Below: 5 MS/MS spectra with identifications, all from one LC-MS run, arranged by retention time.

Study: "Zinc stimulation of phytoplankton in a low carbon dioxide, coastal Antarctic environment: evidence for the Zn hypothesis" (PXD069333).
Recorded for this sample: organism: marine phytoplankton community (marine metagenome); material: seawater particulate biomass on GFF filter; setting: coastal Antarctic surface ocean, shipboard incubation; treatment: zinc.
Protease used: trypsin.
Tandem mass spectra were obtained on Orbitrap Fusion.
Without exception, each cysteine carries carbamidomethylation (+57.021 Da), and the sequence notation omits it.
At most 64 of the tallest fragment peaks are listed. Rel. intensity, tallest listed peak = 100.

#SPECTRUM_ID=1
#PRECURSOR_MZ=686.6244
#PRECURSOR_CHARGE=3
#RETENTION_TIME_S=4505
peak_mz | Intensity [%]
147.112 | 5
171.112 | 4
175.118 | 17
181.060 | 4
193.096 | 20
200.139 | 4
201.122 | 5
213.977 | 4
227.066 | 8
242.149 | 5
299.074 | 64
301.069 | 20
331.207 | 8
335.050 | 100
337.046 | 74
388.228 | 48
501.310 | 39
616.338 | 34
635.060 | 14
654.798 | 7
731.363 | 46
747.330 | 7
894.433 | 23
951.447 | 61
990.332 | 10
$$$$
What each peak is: [(175.118, "y1"), (331.207, "y3"), (388.228, "y4"), (501.310, "y5"), (616.338, "y6"), (731.363, "y7"), (894.433, "y8"), (951.447, "y9"), (227.066, "b2-H2O"), (990.332, "b8-H2O"), (171.112, "internal IG")]
Potential peptides:
* EDEEKM(+15.99)DDVGYDDIGGVR, very likely
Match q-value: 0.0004

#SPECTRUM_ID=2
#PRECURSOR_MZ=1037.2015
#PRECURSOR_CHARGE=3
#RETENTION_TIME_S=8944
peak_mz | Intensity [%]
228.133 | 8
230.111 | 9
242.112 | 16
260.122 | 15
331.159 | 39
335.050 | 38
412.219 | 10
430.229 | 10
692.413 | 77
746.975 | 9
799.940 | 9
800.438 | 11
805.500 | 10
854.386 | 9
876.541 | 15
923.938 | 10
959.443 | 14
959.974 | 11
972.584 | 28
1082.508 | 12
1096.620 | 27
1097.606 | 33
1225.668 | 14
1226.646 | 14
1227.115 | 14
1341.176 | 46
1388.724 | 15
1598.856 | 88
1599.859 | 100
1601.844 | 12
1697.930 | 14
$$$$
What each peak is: [(692.413, "y6"), (805.500, "y7"), (876.541, "y8"), (1096.620, "y10"), (1225.668, "y11"), (1388.724, "y12"), (1598.856, "y14"), (799.940, "y14++"), (1697.930, "y15"), (1226.646, "y23++"), (260.122, "b3"), (331.159, "b4"), (430.229, "b5"), (242.112, "b3-H2O"), (412.219, "b5-H2O"), (228.133, "internal GAV"), (230.111, "internal TGA"), (800.438, "y14++ iso1"), (1599.859, "y14 iso1")]
Potential peptides:
* TTGAVLDSGDGVTHTVPIYEGYALPHAVLR, very likely
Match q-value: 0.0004

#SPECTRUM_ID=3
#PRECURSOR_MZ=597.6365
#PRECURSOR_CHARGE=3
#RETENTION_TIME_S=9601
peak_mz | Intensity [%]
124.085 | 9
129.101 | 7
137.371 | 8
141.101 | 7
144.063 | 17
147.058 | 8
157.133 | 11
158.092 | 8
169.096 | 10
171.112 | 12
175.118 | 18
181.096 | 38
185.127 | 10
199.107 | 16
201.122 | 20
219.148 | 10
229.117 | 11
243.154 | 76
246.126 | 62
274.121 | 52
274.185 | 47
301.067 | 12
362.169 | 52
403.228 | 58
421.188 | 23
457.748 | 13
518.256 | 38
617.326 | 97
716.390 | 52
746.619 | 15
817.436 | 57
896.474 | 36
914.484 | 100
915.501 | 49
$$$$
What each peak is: [(175.118, "y1"), (274.185, "y2"), (403.228, "y3"), (518.256, "y4"), (617.326, "y5"), (716.390, "y6"), (817.436, "y7"), (914.484, "y8"), (457.748, "y8++"), (274.121, "b2"), (421.188, "b3"), (158.092, "y1-NH3"), (896.474, "y8-H2O"), (246.126, "a2"), (171.112, "internal PT-CO"), (181.096, "internal PT-H2O"), (199.107, "internal PT"), (201.122, "internal TV"), (229.117, "internal DL"), (362.169, "internal FVD")]
Potential peptides:
* CLFVDLEPTVVDEVR, near certain
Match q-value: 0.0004

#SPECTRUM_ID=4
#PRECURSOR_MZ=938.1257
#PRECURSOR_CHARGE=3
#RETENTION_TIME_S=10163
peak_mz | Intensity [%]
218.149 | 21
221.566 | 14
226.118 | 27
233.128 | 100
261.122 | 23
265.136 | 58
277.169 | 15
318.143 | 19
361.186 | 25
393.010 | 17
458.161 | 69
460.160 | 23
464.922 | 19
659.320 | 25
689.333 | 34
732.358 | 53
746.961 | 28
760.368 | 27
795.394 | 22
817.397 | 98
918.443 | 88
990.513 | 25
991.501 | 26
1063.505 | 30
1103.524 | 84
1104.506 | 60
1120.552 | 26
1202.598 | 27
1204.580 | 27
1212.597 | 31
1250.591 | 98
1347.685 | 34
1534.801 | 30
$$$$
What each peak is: [(218.149, "y2"), (689.333, "y6"), (760.368, "y7"), (817.397, "y8"), (918.443, "y9"), (1103.524, "y11"), (1250.591, "y12"), (1063.505, "y19++"), (1212.597, "y22++"), (226.118, "b3"), (990.513, "b9"), (1202.598, "b11"), (732.358, "b13++"), (233.128, "internal PY-CO"), (261.122, "internal PY"), (318.143, "internal GPY"), (361.186, "internal NFV")]
Potential peptides:
* AGPYGQIFRPDNFVFGQTGAGNNWAK, near certain
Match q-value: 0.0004

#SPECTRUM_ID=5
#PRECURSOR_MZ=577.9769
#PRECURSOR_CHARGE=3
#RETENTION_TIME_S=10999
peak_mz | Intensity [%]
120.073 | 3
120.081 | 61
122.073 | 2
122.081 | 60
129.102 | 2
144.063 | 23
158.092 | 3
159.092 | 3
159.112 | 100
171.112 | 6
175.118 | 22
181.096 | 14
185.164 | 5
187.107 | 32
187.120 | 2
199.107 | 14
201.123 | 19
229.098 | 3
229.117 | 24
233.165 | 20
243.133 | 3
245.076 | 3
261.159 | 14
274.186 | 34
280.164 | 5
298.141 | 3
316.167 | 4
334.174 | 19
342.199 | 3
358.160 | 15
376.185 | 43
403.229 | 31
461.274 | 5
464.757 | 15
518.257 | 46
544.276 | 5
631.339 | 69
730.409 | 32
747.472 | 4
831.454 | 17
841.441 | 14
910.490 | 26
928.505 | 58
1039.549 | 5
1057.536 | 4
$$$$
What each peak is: [(175.118, "y1"), (631.339, "y5"), (730.409, "y6"), (831.454, "y7"), (928.505, "y8"), (464.757, "y8++"), (201.123, "b2"), (158.092, "y1-NH3"), (910.490, "y8-H2O"), (544.276, "b5-H2O"), (358.160, "internal DLE"), (120.081, "immonium F")]
Potential peptides:
* SIFVDLEPTVVDEIR, near certain
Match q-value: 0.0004